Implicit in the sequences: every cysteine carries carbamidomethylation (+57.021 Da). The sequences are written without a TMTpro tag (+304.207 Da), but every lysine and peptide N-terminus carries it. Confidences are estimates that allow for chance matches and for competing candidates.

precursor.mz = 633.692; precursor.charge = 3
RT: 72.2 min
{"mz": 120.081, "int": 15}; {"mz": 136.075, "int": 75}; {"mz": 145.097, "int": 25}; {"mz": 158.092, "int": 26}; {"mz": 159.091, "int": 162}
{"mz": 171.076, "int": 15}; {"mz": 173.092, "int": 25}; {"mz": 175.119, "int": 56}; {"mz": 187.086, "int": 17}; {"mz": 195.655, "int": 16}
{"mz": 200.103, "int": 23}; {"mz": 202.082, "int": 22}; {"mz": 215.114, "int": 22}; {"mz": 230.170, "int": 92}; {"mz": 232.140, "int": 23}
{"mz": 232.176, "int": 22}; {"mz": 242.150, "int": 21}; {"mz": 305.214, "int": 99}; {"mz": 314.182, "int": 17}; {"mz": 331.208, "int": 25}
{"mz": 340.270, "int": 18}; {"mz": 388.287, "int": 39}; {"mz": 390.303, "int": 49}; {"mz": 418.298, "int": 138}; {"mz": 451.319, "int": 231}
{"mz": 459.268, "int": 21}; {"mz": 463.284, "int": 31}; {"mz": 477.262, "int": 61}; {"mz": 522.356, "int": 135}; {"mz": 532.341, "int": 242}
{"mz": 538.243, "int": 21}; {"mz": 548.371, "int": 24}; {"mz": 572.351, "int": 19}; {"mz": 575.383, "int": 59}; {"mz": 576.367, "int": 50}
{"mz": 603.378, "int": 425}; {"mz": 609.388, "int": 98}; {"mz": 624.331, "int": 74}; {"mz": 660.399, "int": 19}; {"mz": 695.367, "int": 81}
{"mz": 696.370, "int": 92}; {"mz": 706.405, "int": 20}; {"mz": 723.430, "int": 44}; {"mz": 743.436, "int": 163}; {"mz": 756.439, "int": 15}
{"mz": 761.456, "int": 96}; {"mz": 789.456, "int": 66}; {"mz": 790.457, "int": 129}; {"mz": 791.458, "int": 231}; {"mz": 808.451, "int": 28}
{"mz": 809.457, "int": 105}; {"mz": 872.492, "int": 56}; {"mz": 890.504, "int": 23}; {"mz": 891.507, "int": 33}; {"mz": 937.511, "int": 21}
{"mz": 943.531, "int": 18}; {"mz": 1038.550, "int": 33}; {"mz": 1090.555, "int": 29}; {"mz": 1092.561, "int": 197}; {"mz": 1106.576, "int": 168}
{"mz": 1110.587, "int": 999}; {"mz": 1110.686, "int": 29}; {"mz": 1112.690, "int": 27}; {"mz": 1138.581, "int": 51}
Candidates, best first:
  INAWTAQSNSAK [99%]
Mods: only the fixed ones; Monoisotopic mass: 1898.0507 Da; Intensity explained: 37%; Bonds covered: 9 of 11; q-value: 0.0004; Organism: Mus musculus; Measured neutral mass: 1898.054 Da; Residues the ladder does not order: A6-S8
Assigned peaks:
- internal TA-CO, 145.097
- imm W, 159.091
- internal TA, 173.092
- internal AQ, 200.103
- internal SN, 202.082
- intact tag, 305.214
- a1, 390.303
- b1, 418.298
- y1, 451.319
- y2, 522.356
- b2, 532.341
- a3, 575.383
- b3, 603.378
- y3, 609.388
- y4-NH3, 706.405
- y4, 723.430
- b4, 789.456
- b5-H2O, 872.492
- b5, 890.504
- b6-H2O, 943.531

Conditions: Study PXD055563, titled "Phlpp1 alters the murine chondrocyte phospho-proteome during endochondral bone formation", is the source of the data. Species: Mus musculus. Sample conditions: material: chondrocytes; extract: total protein (unenriched); fraction: 04. For digestion, trypsin was used. Spectra from Orbitrap Fusion Lumos.